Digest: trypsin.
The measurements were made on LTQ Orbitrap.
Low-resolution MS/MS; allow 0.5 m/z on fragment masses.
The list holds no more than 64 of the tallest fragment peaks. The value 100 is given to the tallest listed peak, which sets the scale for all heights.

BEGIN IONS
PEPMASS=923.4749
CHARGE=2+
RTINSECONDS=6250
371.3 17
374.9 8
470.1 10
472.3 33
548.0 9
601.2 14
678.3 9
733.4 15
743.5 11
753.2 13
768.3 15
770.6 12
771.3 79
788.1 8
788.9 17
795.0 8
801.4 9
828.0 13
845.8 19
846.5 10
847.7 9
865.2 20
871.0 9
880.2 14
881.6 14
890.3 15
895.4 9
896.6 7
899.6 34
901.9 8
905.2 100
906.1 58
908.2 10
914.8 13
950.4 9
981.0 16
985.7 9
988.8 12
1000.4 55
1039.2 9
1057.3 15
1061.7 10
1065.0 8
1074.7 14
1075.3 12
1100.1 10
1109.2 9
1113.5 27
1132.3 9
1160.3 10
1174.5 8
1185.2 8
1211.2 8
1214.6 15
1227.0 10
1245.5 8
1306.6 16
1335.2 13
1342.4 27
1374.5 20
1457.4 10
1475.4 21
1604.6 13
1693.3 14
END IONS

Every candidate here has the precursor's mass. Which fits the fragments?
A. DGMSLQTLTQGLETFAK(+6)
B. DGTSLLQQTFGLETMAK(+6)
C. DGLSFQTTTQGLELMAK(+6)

A, which is DGMSLQTLTQGLETFAK(+6). Ion matches (b and y): 17 for A, 2 for B and 2 for C.

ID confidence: 99%
Fragment matches: y3 = 371.3, y4 = 472.3, y5 = 601.2, b7 = 733.4, y7-H2O = 753.2, y7 = 771.3, y8 = 899.6, y9 = 1000.4, b10-H2O = 1057.3, b10 = 1075.3, y10 = 1113.5, b11 = 1132.3, y11 = 1214.6, b12 = 1245.5, y12 = 1342.4, b13 = 1374.5, b15-H2O = 1604.6